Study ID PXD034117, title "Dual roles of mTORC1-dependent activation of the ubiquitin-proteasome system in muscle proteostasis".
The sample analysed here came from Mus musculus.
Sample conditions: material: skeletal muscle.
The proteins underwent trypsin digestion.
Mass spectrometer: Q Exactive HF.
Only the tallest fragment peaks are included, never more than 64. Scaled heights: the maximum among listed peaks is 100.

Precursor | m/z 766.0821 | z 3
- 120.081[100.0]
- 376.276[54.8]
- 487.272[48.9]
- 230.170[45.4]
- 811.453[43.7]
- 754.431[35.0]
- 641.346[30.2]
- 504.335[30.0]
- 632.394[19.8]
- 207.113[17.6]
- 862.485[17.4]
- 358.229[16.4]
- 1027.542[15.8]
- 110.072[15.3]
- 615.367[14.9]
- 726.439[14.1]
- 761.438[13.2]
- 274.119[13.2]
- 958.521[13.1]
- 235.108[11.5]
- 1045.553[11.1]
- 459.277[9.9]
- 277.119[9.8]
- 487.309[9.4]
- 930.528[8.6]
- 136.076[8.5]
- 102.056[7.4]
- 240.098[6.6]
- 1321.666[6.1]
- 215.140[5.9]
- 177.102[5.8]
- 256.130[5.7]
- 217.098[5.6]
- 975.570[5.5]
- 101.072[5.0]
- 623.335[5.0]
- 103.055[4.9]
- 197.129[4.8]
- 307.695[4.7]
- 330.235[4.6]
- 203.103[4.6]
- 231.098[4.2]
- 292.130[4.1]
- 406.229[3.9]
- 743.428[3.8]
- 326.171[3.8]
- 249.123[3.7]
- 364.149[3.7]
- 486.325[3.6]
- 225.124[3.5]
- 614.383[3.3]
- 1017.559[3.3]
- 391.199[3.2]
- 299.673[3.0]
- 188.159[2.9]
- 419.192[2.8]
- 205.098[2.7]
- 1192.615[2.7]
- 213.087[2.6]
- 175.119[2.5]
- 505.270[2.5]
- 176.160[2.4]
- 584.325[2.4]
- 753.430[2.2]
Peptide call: [+229.1629]-QEPGLGFSFELTEQQK[+229.1629] (confident)
Calculated mass: 2295.2153 Da
Error: +4.0 ppm
Cleavages seen: 15 of 15
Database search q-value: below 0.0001
Protein's organism: Mus musculus
Measured neutral mass: 2295.224 Da
Residues whose order the peaks leave open: none
Fragment matches:
376.276,y1 +K[+229.1629]
504.335,y2 +Q
632.394,y3 +Q
761.438,y4 +E
862.485,y5 +T
975.570,y6 +L
358.229,b1 +[+229.1629]-Q
487.272,b2 +E
584.325,b3 +P
641.346,b4 +G
754.431,b5 +L
811.453,b6 +G
958.521,b7 +F
1045.553,b8 +S
1192.615,b9 +F
1321.666,b10 +E
486.325,y2-H2O
487.309,y2-NH3
614.383,y3-H2O
615.367,y3-NH3
743.428,y4-H2O
623.335,b4-H2O
1027.542,b8-H2O
330.235,a1
459.277,a2
726.439,a5
930.528,a7
1017.559,a8
177.102,int. GF-CO
197.129,int. LT-H2O
203.103,int. TE-CO
205.098,int. GF
207.113,int. FS-CO
213.087,int. TE-H2O
215.140,int. LT
217.098,int. FS-H2O
231.098,int. TE
235.108,int. FS
249.123,int. FE-CO
274.119,int. GFS-H2O
277.119,int. FE
292.130,int. GFS
364.149,int. SFE
101.072,imm Q
102.056,imm E
120.081,imm F
230.170,whole tag